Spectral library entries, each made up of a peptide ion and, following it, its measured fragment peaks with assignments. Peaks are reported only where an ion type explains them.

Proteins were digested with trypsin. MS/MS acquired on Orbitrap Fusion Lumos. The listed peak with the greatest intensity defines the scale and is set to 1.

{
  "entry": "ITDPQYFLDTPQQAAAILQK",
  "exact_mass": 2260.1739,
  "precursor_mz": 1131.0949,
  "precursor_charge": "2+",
  "peak_list": [[101.070,0.13,"Q immonium"],[213.087,0.08,"int. DP"],[226.118,1.00,"int. PQ"],[242.150,0.13,"int. LQ"],[257.160,0.11,"y2-H2O"],[258.145,0.11,"y2-NH3"],[275.171,0.13,"y2"],[311.138,0.11,"int. YF"],[312.155,0.10,"b3-H2O"],[341.145,0.19,"int. DPQ"],[354.178,0.28,"int. PQQ"],[388.254,0.27,"y3"],[389.181,0.73,"int. PQY"],[425.214,0.18,"int. PQQA"],[496.251,0.13,"int. PQQAA"],[501.343,0.14,"y4"],[536.253,0.28,"int. PQYF"],[555.279,0.11,"b5"],[567.284,0.22,"int. PQQAAA"],[572.378,0.26,"y5"],[643.413,0.27,"y6"],[714.451,0.09,"y7"],[718.343,0.25,"b6"],[865.407,0.11,"b7"],[1067.619,0.66,"y10"],[1168.658,0.25,"y11"],[1283.698,0.37,"y12"],[1396.778,0.22,"y13"],[1543.849,0.11,"y14"]]
}
Estimated confidence: near certain, 99%

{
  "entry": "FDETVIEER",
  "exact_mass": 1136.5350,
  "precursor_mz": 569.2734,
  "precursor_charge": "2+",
  "peak_list": [[120.081,1.00,"F immonium"],[175.119,0.60,"y1"],[235.107,0.37,"a2"],[263.102,0.55,"b2"],[304.161,0.27,"y2"],[433.203,0.28,"y3"],[475.180,0.11,"b4-H2O"],[546.288,0.70,"y4"],[645.355,0.56,"y5"],[746.403,0.73,"y6"],[857.430,0.11,"y7-H2O"],[875.445,0.74,"y7"],[990.471,0.55,"y8"]]
}
Estimated confidence: near certain, 99%

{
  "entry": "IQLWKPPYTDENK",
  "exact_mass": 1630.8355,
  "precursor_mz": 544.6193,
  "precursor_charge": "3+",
  "peak_list": [[129.102,0.27,"y1-H2O"],[147.113,0.02,"y1"],[159.091,0.05,"W immonium"],[187.086,0.02,"y3-NH3 2+"],[214.154,0.03,"a2"],[217.082,0.05,"int. TD"],[225.123,0.06,"b2-NH3"],[242.149,0.19,"b2"],[261.155,0.05,"y2"],[272.175,0.07,"int. LW-CO"],[300.171,0.08,"int. LW"],[315.181,0.07,"int. WK"],[574.251,0.05,"int. PPYTD"],[606.273,0.05,"y5"],[703.297,0.03,"int. PPYTDE"],[759.880,0.02,"y12 2+"],[866.392,0.08,"y7"],[945.430,0.04,"y8-H2O"],[946.417,0.06,"y8-NH3"],[963.440,1.00,"y8"],[1091.535,0.14,"y9"],[1500.742,0.10,"y12-H2O"]]
}
Estimated confidence: near certain, 99%

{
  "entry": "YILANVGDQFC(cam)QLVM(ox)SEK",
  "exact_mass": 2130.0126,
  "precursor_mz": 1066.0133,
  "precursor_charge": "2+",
  "peak_list": [[136.075,0.44,"Y immonium"],[147.113,0.08,"y1"],[185.128,0.08,"int. LA"],[186.087,0.12,"int. AN"],[249.160,1.00,"a2"],[277.154,0.96,"b2"],[289.097,0.08,"int. C(cam)Q"],[299.170,0.35,"int. LAN"],[363.188,0.19,"y3"],[390.240,0.32,"b3"],[402.178,0.08,"int. C(cam)QL"],[436.168,0.08,"int. QFC(cam)"],[446.224,0.22,"y4-CH4SO"],[510.221,0.40,"y4"],[545.292,0.19,"y5-CH4SO"],[558.296,0.11,"b5-NH3"],[609.292,0.32,"y5"],[722.373,0.17,"y6"],[946.472,0.15,"y8-CH4SO"],[1010.461,0.16,"y8"],[1093.538,0.09,"y9-CH4SO"],[1457.647,0.26,"y12"]]
}
Estimated confidence: near certain, 99%

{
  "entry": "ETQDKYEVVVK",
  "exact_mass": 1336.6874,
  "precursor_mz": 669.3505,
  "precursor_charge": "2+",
  "peak_list": [[101.071,0.11,"Q immonium"],[129.102,1.00,"y1-H2O"],[130.086,0.36,"y1-NH3"],[136.075,0.12,"Y immonium"],[147.113,0.84,"y1"],[203.102,0.12,"a2"],[246.181,0.62,"y2"],[341.144,0.18,"b3-H2O"],[345.247,0.19,"y3"],[392.183,0.11,"int. YEV"],[444.318,0.14,"y4"],[545.790,0.15,"y9-NH3 2+"],[573.360,0.10,"y5"],[736.419,0.28,"y6"],[864.517,0.11,"y7"],[894.386,0.29,"b7"],[975.438,0.27,"b8-H2O"],[979.544,0.28,"y8"],[993.452,0.40,"b8"],[1074.514,0.23,"b9-H2O"],[1092.524,0.31,"b9"],[1208.656,0.34,"y10"],[1337.691,0.96,"parent"]]
}
Estimated confidence: near certain, 99%

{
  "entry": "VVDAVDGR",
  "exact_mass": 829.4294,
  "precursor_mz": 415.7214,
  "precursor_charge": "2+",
  "peak_list": [[112.086,0.03,"R-NH3 immonium"],[158.092,0.13,"y1-NH3"],[159.075,0.04,"int. DA-CO"],[171.149,0.69,"a2"],[175.119,0.22,"y1"],[187.070,0.05,"int. DA"],[199.145,0.14,"b2"],[215.114,0.04,"y2-NH3"],[232.140,0.58,"y2"],[286.140,0.05,"int. VDA"],[314.169,0.06,"b3"],[330.140,0.06,"y3-NH3"],[347.166,0.08,"y3"],[446.233,0.07,"y4"],[517.272,0.40,"y5"],[632.297,1.00,"y6"],[731.366,0.13,"y7"]]
}
Estimated confidence: near certain, 99%